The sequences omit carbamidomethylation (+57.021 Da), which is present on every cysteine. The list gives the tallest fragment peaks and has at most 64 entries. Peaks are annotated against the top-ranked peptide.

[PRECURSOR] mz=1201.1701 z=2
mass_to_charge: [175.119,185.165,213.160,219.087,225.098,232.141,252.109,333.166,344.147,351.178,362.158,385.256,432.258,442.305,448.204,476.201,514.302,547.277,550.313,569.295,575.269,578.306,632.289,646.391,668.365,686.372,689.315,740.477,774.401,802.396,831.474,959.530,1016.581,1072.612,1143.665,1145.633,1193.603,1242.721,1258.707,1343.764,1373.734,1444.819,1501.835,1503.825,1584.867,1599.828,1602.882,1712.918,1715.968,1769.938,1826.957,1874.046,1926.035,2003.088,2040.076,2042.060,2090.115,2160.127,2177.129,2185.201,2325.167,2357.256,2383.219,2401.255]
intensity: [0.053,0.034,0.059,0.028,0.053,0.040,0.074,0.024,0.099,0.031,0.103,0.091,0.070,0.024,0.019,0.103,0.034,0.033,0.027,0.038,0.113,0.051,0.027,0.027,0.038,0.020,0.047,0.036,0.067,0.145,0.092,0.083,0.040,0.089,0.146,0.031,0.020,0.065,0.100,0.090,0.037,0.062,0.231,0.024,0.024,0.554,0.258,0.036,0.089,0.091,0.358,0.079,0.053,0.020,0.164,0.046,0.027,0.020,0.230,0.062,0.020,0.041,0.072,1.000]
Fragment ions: 175.119 -> y1 +R; 232.141 -> y2 +G; 432.258 -> y4 +SL; 646.391 -> y6 +TI; 831.474 -> y8 +GQ; 959.530 -> y9 +Q; 1072.612 -> y10 +L; 1143.665 -> y11 +A; 1242.721 -> y12 +V; 1343.764 -> y13 +T; 1444.819 -> y14 +T; 1501.835 -> y15 +G; 1602.882 -> y16 +T; 1715.968 -> y17 +L; 1874.046 -> y19 +GT; 2003.088 -> y20 +E; 2090.115 -> y21 +S; 213.160 -> b2 +LV; 686.372 -> b7; 1258.707 -> b13; 1584.867 -> y16-H2O; 668.365 -> b7-H2O; 2040.076 -> b21-NH3; 185.165 -> a2
First choice: LVVSEGTLTGTTVALQGQTISLGR
Match probability: 0.99
Modified residues: none; Formula: C103H181N29O36; Calculated monoisotopic mass: 2400.3224 Da; Intensity explained: 33%

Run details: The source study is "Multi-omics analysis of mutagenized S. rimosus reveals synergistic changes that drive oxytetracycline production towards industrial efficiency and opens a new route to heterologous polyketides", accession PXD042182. Species of origin: Streptomyces rimosus subsp. rimosus. Conditions of this sample: material: cells. Enzyme used for proteolysis: trypsin. Recorded on Q Exactive HF. Charge deconvolution was applied to those fragments whose charge was readable.